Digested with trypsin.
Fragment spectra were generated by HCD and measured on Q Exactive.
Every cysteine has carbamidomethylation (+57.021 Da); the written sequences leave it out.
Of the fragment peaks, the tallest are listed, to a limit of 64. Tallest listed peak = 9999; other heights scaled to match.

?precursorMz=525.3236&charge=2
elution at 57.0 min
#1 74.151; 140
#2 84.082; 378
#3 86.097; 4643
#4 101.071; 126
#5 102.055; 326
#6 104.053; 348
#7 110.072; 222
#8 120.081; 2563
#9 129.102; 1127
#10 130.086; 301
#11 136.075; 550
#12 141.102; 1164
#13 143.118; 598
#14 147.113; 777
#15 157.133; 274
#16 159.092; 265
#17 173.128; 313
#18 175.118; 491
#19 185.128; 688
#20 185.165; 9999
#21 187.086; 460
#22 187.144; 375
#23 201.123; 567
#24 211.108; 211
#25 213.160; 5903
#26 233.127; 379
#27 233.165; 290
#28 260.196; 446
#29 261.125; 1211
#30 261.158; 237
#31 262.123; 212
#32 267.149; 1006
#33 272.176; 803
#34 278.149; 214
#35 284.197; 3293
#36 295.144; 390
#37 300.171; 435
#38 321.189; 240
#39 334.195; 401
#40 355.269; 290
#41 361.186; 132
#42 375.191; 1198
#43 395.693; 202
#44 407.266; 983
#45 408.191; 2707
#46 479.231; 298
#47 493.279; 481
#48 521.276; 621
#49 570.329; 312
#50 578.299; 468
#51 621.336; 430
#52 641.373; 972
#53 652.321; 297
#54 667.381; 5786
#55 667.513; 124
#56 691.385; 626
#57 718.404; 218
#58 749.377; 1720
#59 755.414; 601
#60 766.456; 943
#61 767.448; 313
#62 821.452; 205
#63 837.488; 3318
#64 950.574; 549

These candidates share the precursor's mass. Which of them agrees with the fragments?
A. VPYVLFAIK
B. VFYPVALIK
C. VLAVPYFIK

Option: C; peptide: VLAVPYFIK. b and y ions matched in the spectrum: 3 for A, 3 for B and 11 for C.

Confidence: high, 99%
Annotated peaks: 147.113 [y1 +K], 260.196 [y2 +I], 407.266 [y3 +F], 570.329 [y4 +Y], 667.381 [y5 +P], 334.195 [y5++], 766.456 [y6 +V], 837.488 [y7 +A], 950.574 [y8 +L], 213.160 [b2 +VL], 284.197 [b3 +A], 129.102 [y1-H2O], 130.086 [y1-NH3], 185.165 [a2], 157.133 [int(LA-CO)], 185.128 [int(LA)], 233.127 [int(PY-CO)], 233.165 [int(FI-CO)], 261.125 [int(PY)], 261.158 [int(FI)], 408.191 [int(PYF)], 521.276 [int(PYFI)], 84.082 [imm K-NH3], 86.097 [imm L/I], 120.081 [imm F], 136.075 [imm Y]